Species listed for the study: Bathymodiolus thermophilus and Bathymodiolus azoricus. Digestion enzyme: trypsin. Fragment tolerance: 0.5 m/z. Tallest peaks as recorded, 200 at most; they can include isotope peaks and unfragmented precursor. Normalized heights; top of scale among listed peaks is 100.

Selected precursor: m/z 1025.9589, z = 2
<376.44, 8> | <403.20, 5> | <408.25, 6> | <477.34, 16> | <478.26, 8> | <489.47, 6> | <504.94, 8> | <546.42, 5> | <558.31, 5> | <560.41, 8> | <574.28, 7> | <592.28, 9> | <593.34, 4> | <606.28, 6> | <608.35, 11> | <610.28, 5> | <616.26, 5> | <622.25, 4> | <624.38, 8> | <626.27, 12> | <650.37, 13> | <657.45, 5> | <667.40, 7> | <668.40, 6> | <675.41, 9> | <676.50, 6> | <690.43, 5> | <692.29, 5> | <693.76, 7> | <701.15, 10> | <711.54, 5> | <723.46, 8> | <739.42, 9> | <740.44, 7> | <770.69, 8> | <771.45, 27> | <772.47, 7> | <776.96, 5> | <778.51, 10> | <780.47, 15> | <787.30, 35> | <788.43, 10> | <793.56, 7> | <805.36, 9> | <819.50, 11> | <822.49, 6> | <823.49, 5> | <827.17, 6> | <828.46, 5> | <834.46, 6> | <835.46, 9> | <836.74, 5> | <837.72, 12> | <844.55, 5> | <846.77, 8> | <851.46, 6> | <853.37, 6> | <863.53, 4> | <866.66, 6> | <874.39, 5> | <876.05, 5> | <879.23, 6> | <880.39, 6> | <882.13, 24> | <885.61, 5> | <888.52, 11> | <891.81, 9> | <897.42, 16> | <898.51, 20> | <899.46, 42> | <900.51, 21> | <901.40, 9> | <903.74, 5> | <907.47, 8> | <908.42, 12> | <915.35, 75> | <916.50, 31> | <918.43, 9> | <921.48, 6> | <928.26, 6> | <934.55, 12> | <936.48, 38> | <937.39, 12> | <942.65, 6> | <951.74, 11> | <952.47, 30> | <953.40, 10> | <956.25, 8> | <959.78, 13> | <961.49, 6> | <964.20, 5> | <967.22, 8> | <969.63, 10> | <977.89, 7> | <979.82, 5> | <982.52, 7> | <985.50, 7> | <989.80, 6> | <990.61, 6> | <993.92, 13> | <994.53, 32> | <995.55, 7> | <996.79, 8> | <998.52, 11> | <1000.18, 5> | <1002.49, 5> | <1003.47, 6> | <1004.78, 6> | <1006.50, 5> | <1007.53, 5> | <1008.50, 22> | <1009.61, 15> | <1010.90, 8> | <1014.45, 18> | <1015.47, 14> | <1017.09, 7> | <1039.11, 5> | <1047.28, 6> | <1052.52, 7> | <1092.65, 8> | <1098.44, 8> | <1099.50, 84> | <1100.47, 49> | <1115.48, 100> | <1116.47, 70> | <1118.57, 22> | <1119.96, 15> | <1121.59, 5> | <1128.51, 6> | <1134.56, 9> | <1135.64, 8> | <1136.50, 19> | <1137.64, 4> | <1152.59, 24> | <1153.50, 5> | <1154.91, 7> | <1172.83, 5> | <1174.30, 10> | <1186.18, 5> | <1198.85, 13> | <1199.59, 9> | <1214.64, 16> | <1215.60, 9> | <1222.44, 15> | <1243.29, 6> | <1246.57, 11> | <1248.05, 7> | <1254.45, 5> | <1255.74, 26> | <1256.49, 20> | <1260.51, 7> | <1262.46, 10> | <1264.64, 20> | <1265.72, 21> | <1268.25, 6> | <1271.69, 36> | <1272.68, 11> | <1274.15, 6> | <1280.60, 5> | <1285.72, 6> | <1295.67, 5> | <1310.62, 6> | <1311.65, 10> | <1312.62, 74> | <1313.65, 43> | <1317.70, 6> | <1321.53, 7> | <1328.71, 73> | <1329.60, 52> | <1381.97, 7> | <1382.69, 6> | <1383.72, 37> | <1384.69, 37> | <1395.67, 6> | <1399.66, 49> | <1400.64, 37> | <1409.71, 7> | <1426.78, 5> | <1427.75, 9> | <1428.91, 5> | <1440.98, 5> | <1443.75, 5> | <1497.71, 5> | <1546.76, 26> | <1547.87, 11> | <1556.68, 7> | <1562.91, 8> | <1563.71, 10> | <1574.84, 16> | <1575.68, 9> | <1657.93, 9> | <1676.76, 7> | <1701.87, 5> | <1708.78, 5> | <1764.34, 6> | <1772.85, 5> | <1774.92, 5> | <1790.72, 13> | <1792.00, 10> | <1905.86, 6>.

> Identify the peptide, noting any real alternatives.
LMDEYAGGVTVQYM(ox)TNDK
Est. probability: 99%

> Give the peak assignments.
y9 1115.48 | y7 915.35 | y12 1328.71 | y9 iso1 1116.47 | y12 iso1 1329.60 | y13 1399.66 | b9 936.48 | y13 iso1 1400.64 | y11 1271.69 | y6 787.30 | y7 iso1 916.50 | b11-18 1118.57 | b12 1264.64 | b11 1136.50 | y8 1014.45 | y7-18 897.42 | b14 1574.84 | y10 1214.64 | y4 477.34 | b7 780.47 | y8 iso1 1015.47 | b9 iso1 937.39 | y11 iso1 1272.68 | b12-18 1246.57 | y6 iso1 788.43 | y12-17 1311.65 | y17(2+) 969.63 | y10 iso1 1215.60 | b13 1427.75 | b14 iso1 1575.68 | b9-18 918.43 | y9-17 1098.44 | b6 723.46 | b14-18 1556.68 | b13-18 1409.71 | y5-18 606.28 | y12-18 1310.62 | b13 iso1 1428.91 | b16-17 1772.85 | b11 iso1 1137.64

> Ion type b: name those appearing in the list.
b6, b7, b9, b11, b12, b13 and b14.